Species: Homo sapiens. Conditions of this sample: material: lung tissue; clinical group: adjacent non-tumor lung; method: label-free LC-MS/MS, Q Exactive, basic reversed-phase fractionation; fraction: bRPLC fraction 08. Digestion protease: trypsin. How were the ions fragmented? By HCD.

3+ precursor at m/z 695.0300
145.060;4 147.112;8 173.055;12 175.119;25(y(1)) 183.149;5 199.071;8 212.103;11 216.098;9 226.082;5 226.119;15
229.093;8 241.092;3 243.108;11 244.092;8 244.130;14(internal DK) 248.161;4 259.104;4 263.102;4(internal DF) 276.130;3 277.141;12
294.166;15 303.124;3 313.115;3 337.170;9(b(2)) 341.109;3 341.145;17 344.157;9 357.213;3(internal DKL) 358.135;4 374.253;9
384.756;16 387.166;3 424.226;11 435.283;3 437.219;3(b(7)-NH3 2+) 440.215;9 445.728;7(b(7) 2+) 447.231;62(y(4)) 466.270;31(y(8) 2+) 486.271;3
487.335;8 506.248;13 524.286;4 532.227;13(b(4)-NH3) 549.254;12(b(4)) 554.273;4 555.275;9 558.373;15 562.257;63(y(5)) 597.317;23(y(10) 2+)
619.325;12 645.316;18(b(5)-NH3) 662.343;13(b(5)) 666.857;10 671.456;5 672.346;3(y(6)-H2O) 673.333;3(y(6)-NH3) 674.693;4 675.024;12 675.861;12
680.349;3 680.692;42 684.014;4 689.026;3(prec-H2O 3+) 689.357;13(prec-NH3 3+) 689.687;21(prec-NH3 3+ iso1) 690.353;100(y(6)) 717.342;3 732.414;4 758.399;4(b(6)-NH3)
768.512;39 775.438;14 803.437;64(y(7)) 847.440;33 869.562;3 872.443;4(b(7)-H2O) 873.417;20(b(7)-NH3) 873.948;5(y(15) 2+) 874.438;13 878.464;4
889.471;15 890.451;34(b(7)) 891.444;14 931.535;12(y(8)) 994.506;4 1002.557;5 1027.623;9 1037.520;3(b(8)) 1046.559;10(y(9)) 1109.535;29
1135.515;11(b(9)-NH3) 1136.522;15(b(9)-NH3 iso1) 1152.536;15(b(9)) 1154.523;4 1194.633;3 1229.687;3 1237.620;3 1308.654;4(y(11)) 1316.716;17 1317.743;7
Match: [+43.0058]-HRPDLIDFDKLKDSNAR
Confidence in the match: near certain
Close rivals: nothing close
Precursor mass error: +3.6 ppm; Explained intensity: 51%; Backbone bonds with an ion: 12 of 16; Neutral mass: 2082.068 Da; Residues whose order the peaks leave open: H1-R2, P3-D4, S14-A16